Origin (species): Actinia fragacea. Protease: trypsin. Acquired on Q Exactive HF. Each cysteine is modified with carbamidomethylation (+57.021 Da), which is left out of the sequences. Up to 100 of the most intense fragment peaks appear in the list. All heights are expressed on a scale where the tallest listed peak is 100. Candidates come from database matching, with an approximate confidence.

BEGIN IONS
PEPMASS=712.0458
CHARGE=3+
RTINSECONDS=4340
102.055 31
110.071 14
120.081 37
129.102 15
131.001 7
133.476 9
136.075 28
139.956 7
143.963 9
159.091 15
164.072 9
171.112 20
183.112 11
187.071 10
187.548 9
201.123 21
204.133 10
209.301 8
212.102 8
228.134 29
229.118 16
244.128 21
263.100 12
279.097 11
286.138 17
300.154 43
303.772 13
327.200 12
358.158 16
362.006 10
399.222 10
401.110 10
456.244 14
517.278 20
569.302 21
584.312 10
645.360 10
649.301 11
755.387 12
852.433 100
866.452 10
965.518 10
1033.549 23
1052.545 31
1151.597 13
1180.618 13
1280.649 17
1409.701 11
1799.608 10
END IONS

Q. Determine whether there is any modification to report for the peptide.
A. No, none to report.

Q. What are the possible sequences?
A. LGEVGAVVEEVSIPWHLDGK 99%

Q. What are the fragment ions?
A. y7 at 852.433; b3 at 300.154; y9 at 1052.545; imm. E at 102.055; int(VGA) at 228.134; y5 at 569.302; int(SI) at 201.123; b2 at 171.112; int(GEV) at 286.138; y11 at 1280.649; int(EV) at 229.118; int(VEE) at 358.158; imm. W at 159.091; y1-H2O at 129.102; imm. H at 110.071; b5 at 456.244; b12-H2O at 1151.597; y6 at 755.387; int(VGAV) at 327.200; int(SI-H2O) at 183.112; y12 at 1409.701; b4 at 399.222; y8 at 965.518; int(GE) at 187.071; y2 at 204.133